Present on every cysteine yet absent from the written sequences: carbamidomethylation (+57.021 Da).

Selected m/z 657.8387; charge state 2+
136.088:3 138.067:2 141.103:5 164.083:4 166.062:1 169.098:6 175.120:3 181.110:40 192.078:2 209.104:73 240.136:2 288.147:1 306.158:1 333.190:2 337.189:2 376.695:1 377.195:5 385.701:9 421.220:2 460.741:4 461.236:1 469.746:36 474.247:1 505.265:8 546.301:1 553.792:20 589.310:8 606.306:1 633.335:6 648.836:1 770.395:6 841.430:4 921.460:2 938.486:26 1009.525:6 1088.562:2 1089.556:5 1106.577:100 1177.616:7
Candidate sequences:
  HAPAPAHSNVSAR (99%)
Modifications: none | Theoretical neutral mass: 1313.6589 Da | Precursor mass error: +3.0 ppm | Intensity explained: 97% | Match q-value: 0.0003 | Measured neutral mass: 1313.663 Da | Specificity: one end was not made by the enzyme
Matched peaks: y1 (175.120); y3 (333.190); y5 (546.301); y6 (633.335); y7 (770.395); y7(2+) (385.701); y8 (841.430); y8(2+) (421.220); y9 (938.486); y9(2+) (469.746); y10 (1009.525); y10(2+) (505.265); y11 (1106.577); y11(2+) (553.792); y12 (1177.616); y12(2+) (589.310); b2 (209.104); b3 (306.158); b4 (377.195); b5 (474.247); y7-18(2+) (376.695); y9-17 (921.460); y9-18(2+) (460.741); y9-17(2+) (461.236); y11-18 (1088.562); y11-17 (1089.556); b3-18 (288.147); a2 (181.110); precursor-18(2+) (648.836); int(AP-28) (141.103); int(AP) (169.098); int(APA) (240.136); int(APAP) (337.189); int(PAHSNV) (606.306)

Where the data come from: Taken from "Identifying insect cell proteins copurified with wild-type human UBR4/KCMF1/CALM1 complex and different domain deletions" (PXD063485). The sample was sourced from Trichoplusia ni. Recorded for this sample: strain: High Five cells; material: purified recombinant human UBR4/KCMF1/CALM1 complex with copurified insect proteins; extract: HisTrap affinity and size-exclusion purification. Proteolysis was carried out with trypsin. Acquisition details: instrument Orbitrap Exploris 480, fragmentation HCD.